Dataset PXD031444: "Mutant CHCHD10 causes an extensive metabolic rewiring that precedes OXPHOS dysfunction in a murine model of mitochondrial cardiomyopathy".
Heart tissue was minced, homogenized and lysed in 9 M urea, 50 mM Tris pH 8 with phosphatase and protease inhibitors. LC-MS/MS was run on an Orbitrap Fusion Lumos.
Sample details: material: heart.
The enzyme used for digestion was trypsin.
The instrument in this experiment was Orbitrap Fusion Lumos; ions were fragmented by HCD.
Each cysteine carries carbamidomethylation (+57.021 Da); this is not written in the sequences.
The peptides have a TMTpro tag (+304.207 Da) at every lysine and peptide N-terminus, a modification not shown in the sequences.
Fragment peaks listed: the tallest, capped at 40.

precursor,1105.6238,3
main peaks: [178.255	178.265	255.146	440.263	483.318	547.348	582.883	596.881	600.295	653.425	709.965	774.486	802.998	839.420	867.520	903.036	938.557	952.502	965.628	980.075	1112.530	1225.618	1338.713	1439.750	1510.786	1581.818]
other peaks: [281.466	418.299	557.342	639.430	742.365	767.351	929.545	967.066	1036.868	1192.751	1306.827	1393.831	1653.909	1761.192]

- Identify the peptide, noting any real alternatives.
  LKDQVLLEGEAATLLCLPAACPAPR, secure, 99%

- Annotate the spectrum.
  * 440.263 = y4
* 600.295 = y5
* 742.365 = y7
* 839.420 = y8
* 952.502 = y9
* 1112.530 = y10
* 1225.618 = y11
* 1338.713 = y12
* 1439.750 = y13
* 1510.786 = y14
* 1581.818 = y15
* 418.299 = b1
* 965.628 = b3
* 483.318 = b3 2+
* 547.348 = b4 2+
* 1192.751 = b5
* 596.881 = b5 2+
* 653.425 = b6 2+
* 709.965 = b7 2+
* 774.486 = b8 2+
* 802.998 = b9 2+
* 867.520 = b10 2+
* 903.036 = b11 2+
* 938.557 = b12 2+
* 255.146 = y2-NH3
* 929.545 = b12-H2O 2+
* 980.075 = b13-H2O 2+

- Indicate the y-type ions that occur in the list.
  y4, y5, y7, y8, y9, y10, y11, y12, y13, y14 and y15.